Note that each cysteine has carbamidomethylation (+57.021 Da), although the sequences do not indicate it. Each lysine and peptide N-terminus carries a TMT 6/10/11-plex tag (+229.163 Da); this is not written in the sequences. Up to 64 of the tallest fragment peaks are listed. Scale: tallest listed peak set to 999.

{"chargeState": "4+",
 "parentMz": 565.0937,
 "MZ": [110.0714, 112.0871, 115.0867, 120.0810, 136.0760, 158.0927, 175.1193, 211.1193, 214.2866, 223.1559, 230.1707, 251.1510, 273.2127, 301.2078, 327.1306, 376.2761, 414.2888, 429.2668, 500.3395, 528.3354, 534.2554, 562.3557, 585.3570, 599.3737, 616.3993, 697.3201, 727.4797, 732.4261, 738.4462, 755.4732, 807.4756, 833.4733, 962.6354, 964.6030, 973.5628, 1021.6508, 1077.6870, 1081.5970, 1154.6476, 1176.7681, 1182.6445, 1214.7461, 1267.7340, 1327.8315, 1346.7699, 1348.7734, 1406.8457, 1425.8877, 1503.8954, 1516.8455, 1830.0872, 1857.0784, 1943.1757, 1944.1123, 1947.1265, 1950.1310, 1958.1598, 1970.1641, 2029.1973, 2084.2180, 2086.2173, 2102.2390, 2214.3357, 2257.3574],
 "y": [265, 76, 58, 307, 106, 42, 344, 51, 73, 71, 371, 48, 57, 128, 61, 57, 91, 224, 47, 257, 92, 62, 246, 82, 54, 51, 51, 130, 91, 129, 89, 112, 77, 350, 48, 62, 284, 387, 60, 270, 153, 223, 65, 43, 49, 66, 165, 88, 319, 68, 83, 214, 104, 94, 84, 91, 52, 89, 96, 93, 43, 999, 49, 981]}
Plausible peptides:
  AQVARPGGDTIFGKIIR	99%
Molecular formula: C96[13C]8H175N27[15N]2O26
Precursor mass error: -0.7 ppm
Cleavages seen: 11 of 16
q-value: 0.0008
Taxon: Homo sapiens
Neutral mass: 2256.346 Da
Order taken from the database: P6-D9, F12-K14
Assignments: 112.09 is imm R-NH3; 120.08 is imm F; 158.09 is y1-NH3; 175.12 is y1; 230.17 is intact tag; 273.21 is a1; 301.21 is b1; 327.13 is int(PGGD); 429.27 is b2; 500.34 is a3; 528.34 is b3; 562.36 is int(FGK); 599.37 is b4; 727.48 is a5; 738.45 is b5-NH3; 755.47 is b5; 962.64 is y6; 1081.60 is b9; 1154.65 is a10; 1176.77 is y8; 1182.64 is b10; 1857.08 is b14; 1970.16 is b15; 2257.36 is p

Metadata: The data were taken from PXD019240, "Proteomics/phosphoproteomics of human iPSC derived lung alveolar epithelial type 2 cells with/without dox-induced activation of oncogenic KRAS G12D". Sample origin: Homo sapiens. The sample: strain: iPSC line with NKX2-1 GFP and SFTPC tdTomato reporters; material: iPSC-derived alveolar epithelial type 2 cells; genotype: doxycycline-inducible KRAS G12D in AAVS1; extract: whole proteome; tmt mix: doxycycline vs vehicle. Proteins were subjected to digestion with trypsin. The data come from Q Exactive HF-X. Charge deconvolution was applied to those fragments whose charge was readable.